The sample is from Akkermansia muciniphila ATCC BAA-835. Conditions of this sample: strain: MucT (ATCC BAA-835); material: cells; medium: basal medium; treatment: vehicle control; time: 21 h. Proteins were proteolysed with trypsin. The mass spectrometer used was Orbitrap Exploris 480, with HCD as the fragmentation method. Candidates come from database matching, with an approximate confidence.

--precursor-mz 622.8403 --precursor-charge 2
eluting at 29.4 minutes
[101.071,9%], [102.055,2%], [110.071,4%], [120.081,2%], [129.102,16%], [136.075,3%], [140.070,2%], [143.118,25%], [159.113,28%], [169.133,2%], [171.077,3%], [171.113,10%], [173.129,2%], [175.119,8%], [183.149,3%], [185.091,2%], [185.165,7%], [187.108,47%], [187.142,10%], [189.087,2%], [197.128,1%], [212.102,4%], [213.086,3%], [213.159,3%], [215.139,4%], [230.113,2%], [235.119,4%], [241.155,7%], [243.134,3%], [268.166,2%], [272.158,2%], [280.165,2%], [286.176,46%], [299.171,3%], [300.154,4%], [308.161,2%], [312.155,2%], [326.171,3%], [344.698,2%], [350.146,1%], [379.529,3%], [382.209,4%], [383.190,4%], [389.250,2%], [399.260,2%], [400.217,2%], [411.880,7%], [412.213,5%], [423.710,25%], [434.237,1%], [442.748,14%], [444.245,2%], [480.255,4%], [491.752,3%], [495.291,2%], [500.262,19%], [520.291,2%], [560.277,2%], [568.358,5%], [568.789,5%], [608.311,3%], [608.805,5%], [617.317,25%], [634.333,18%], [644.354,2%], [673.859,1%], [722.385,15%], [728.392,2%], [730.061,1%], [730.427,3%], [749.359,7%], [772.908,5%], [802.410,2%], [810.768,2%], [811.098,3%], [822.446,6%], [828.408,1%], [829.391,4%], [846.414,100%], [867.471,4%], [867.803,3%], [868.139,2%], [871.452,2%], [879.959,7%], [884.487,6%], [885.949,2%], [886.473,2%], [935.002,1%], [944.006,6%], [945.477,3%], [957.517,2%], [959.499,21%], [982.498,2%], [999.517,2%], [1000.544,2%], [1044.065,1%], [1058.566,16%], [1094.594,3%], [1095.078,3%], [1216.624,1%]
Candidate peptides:
1. SVVLPDNMTIR (99%)
Modifications: none; Elemental formula: C53H93N15O17S; Precursor error: +5.3 ppm; Bonds covered: 8 of 10; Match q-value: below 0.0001; Organism: Akkermansia muciniphila; Observed mass: 1243.666 Da
Fragment ions:
159.11: a2+
175.12: y1+
185.09: int(PD-CO)
185.17: int(VL-CO)
187.11: b2+
197.13: int(TI-H2O)
213.09: int(PD)
213.16: int(VL)
215.14: int(TI)
268.17: b3-H2O+
286.18: b3+
326.17: int(LPD)
389.25: y3+
399.26: b4+
423.71: y7++
480.26: y8++
520.29: y4+
634.33: y5+
749.36: y6+
828.41: y7-H2O+
829.39: y7-NH3+
846.41: y7+
959.50: y8+
1058.57: y9+